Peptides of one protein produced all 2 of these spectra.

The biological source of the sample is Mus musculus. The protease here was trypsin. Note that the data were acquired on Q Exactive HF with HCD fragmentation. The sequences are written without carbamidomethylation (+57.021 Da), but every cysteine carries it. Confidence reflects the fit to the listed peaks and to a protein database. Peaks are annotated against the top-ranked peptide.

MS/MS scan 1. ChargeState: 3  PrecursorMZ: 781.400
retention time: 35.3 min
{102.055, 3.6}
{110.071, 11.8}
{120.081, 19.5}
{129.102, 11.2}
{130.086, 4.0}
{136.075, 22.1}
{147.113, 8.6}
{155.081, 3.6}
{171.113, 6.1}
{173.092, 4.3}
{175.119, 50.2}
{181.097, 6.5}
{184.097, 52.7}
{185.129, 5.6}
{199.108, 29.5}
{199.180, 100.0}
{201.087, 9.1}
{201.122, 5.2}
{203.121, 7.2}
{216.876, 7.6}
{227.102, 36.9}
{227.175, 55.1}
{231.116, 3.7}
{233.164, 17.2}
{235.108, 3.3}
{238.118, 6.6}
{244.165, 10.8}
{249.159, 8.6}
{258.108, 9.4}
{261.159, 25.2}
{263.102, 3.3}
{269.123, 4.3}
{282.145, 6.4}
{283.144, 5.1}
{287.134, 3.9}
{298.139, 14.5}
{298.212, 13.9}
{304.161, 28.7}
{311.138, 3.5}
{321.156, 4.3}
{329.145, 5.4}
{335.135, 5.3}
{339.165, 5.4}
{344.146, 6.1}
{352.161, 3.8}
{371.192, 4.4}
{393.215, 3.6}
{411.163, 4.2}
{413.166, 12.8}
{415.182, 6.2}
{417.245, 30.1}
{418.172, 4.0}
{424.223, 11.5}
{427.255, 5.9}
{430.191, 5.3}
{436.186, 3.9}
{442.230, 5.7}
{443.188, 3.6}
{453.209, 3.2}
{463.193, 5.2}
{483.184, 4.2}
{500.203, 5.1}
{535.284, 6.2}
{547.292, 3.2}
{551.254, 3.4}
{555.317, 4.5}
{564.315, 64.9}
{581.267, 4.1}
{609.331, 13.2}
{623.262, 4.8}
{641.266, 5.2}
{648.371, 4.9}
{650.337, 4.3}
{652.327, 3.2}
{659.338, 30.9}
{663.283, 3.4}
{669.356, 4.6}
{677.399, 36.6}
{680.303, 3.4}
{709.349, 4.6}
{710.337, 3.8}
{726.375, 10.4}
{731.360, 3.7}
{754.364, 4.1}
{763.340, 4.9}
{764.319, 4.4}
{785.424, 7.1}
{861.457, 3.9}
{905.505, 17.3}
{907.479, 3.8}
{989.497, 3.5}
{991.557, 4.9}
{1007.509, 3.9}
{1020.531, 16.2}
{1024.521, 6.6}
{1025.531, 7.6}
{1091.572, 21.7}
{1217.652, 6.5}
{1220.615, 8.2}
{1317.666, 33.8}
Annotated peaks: y1 +R 175.119, y2 +E 304.161, y3 +L 417.245, y4 +F 564.315, y5 +I 677.399, y6 +K(+100.02) 905.505, y7 +D 1020.531, y8 +A 1091.572, y9 +E 1220.615, y10 +P 1317.666, y10++ 659.338, b2 +II 227.175, b3 +A 298.212, b4 +E 427.255, b6 +GA 555.317, b7 +N 669.356, b8 +G 726.375, b11 +PTT 1025.531, y2-NH3 287.134, y4-NH3 547.292, y10-H2O++ 650.337, b7-NH3 652.327, b8-NH3 709.349, b11-H2O 1007.509, a2 199.180, internal GP 155.081, internal PT-CO 171.113, internal AE-CO 173.092, internal PT-H2O 181.097, internal IA 185.129, internal PT 199.108, internal AE 201.087, internal PE 227.102, internal IF-CO 233.164, internal AEG 258.108, internal IF 261.159, internal NGP 269.123, internal PEA 298.139, internal AEGA 329.145, internal DK(+100.02) 344.146, internal IAEG 371.192, internal PEAD 413.166, internal ADK(+100.02) 415.182, internal PEADK(+100.02)I 754.364, immonium E 102.055, immonium F 120.081
Proposed sequence: IIAEGANGPTTPEADK(+100.02)IFLER [secure, 99%]

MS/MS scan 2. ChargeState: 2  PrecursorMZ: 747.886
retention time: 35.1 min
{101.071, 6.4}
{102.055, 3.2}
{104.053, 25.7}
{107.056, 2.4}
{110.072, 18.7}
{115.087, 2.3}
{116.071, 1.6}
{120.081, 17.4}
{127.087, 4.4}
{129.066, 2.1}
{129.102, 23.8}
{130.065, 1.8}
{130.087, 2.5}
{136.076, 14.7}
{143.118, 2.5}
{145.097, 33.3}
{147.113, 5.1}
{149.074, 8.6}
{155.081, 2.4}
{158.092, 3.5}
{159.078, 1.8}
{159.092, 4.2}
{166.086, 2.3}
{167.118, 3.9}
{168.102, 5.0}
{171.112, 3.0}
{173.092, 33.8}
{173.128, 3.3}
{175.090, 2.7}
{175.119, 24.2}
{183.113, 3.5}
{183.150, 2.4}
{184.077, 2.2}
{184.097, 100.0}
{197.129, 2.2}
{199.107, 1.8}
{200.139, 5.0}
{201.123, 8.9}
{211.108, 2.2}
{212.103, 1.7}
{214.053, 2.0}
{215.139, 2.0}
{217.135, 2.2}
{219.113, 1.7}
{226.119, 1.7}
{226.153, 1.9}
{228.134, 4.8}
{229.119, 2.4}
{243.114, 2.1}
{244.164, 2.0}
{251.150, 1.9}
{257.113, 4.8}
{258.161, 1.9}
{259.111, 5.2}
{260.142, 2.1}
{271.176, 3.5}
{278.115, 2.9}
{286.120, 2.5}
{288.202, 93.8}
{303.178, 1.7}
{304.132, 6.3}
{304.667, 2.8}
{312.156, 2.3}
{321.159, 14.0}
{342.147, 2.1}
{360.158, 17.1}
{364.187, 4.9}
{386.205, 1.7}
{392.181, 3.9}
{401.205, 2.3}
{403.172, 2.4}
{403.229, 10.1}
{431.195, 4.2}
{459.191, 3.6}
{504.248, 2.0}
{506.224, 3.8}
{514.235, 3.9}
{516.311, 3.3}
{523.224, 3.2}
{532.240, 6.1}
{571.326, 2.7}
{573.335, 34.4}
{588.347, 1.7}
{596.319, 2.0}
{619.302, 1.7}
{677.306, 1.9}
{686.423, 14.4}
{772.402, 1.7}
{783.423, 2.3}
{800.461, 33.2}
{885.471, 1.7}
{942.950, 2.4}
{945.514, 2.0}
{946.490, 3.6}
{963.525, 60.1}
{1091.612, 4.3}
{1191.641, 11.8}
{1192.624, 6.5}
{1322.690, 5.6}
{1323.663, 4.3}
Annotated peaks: y1 +R 175.119, y2 +L 288.202, y3 +D 403.229, y4 +L 516.311, y5 +G 573.335, y6 +L 686.423, y7 +N 800.461, y8 +Y 963.525, y9 +K(+100.02) 1191.641, y9++ 596.319, b2 +TA 173.092, b3 +M 304.132, b4 +K(+100.02) 532.240, y1-NH3 158.092, y2-NH3 271.176, y3-NH3 386.205, y8-H2O 945.514, y8-NH3 946.490, b2-H2O 155.081, b3-H2O 286.120, b4-H2O 514.235, a2 145.097, a4 504.248, internal LG-CO 143.118, internal LG 171.112, internal NL-CO 200.139, internal LD-CO 201.123, internal NL 228.134, internal LD 229.119, internal YN 278.115, internal MK(+100.02) 360.158, internal K(+100.02)Y-CO 364.187, internal K(+100.02)Y 392.181, internal AMK(+100.02) 431.195, internal K(+100.02)YN 506.224, internal MK(+100.02)Y 523.224, immonium M 104.053, immonium Y 136.076
Proposed sequence: TAMK(+100.02)YNLGLDLR [secure, 99%]

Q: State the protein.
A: Glutamate dehydrogenase 1, mitochondrial (Glud1, P26443).

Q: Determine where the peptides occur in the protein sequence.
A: IIAEGANGPTTPEADKIFLER (400-420), TAMKYNLGLDLR (524-535).

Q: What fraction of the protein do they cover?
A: The covered part amounts to 33 of 558 residues (6%).